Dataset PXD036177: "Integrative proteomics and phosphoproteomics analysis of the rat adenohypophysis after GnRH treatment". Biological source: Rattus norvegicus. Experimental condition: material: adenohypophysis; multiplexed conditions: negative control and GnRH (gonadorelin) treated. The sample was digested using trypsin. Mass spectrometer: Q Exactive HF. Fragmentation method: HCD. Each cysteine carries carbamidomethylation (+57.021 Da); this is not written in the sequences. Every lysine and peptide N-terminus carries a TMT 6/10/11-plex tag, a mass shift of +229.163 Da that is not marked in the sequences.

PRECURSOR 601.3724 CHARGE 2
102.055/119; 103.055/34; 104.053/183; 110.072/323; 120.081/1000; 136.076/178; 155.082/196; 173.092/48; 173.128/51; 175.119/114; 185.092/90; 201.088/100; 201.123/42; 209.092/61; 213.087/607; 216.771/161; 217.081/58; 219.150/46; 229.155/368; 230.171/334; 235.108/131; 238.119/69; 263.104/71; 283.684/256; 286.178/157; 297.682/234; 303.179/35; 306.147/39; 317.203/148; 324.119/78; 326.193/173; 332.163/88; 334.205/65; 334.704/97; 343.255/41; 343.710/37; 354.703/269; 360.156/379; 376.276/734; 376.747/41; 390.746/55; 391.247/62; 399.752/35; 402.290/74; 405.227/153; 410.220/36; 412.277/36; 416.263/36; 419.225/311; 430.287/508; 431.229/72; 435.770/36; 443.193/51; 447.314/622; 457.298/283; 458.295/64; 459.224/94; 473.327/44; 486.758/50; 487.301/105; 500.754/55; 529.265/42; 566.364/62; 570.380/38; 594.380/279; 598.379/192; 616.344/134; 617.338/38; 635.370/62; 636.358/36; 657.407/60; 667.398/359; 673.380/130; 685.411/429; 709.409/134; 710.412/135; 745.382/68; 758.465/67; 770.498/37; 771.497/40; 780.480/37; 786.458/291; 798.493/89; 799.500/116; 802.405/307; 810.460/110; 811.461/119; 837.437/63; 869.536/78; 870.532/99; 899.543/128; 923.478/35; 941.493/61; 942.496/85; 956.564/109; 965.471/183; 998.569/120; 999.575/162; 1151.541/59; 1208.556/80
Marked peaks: 175.119 y1, 303.179 y2, 317.203 b1, 416.263 b2, 673.380 b4, 786.458 b5, 899.543 b6, 758.465 a5
Best candidate: SVWALLQR
How sure: 90%
Alternatives: n/a
Chemical formula: C53[13C]4H93N14[15N]O13
Mass error: +10.0 ppm
Bonds covered: 6 of 7
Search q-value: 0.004
Measured neutral mass: 1200.730 Da